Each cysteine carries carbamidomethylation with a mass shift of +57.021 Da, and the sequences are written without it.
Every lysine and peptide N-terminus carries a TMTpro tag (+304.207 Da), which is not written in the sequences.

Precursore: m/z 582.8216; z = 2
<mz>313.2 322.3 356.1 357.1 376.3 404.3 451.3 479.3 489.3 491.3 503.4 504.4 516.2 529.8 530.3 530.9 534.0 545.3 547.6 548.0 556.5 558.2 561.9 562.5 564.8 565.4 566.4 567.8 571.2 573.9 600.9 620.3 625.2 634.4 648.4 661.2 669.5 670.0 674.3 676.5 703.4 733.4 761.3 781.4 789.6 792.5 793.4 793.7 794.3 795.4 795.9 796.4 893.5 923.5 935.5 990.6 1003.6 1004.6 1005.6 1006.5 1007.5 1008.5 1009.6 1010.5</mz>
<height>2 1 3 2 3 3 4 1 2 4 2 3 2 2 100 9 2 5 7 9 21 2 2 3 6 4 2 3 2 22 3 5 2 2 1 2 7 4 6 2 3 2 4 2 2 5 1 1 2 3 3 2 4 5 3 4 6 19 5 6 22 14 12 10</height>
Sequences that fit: {"VSELCPR": 0.90}
Theoretical neutral mass: 1163.6293 Da
Protein match: Superfamily II DNA and RNA helicase (KY5_6042, A0A291QGX1)
Taxon: Streptomyces formicae
Observed mass: 1163.629 Da
What each peak is:
- 573.9: precursor-H2O^2
- 674.3: y5
- 620.3: b3
- 545.3: y4
- 491.3: b2
- 761.3: y6
- 893.5: b5
- 990.6: b6
- 404.3: b1
- 376.3: a1
- 733.4: b4

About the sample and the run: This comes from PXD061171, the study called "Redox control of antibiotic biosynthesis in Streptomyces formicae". In terms of species, the sample is from Streptomyces formicae. Experimental condition: material: whole-cell biomass; medium: SFM agar; time: 5 days growth. Proteins were cut into peptides with trypsin. The measurements used Orbitrap Eclipse as the mass spectrometer and CID for fragmentation. Fragment masses are of low resolution, good to about 0.5 m/z.